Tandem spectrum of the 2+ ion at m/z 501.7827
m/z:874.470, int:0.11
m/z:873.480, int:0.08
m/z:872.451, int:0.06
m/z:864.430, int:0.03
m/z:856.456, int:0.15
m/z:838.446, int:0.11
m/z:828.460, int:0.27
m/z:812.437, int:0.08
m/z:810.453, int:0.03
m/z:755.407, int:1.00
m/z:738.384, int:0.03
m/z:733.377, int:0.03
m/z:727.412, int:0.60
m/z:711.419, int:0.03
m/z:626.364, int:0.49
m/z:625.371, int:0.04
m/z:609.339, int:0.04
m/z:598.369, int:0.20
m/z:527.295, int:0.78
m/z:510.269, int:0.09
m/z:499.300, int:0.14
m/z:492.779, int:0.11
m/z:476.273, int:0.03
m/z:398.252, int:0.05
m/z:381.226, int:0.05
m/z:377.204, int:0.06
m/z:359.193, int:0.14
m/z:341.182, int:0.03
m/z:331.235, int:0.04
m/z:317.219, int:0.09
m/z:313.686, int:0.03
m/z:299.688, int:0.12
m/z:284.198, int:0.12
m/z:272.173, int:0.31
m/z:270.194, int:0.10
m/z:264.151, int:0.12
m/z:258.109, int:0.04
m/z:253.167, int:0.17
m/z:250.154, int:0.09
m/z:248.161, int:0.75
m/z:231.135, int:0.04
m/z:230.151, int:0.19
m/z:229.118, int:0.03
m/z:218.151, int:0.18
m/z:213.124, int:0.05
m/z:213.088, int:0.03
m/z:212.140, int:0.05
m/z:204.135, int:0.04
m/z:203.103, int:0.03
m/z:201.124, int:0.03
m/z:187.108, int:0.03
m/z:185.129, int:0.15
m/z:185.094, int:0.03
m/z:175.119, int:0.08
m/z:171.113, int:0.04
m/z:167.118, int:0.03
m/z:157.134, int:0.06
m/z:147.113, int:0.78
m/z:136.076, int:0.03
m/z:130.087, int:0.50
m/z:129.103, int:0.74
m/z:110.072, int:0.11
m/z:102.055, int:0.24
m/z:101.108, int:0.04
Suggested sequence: IRQEDLTK
Confidence in the match: fair, 80%
Also possible: -
Assignments: 101.108 is imm(K); 102.055 is imm(E); 129.103 is y1-H2O; 130.087 is y1-NH3; 147.113 is y1; 201.124 is int(DL-CO); 229.118 is int(DL); 230.151 is y2-H2O; 231.135 is y2-NH3; 248.161 is y2; 253.167 is b2-NH3; 258.109 is int(QE); 264.151 is b4²⁺; 270.194 is b2; 381.226 is b3-NH3; 398.252 is b3; 476.273 is y4; 492.779 is precursor-H2O²⁺; 499.300 is a4; 510.269 is b4-NH3; 527.295 is b4; 727.412 is a6; 733.377 is y6; 738.384 is b6-NH3; 755.407 is b6; 828.460 is a7; 838.446 is b7-H2O; 856.456 is b7; 872.451 is y7-NH3

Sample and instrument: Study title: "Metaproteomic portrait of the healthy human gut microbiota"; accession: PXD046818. Experimental condition: organism: human gut metagenome; material: feces; clinical group: healthy. For digestion, trypsin was used. Acquired on orbitrap with HCD.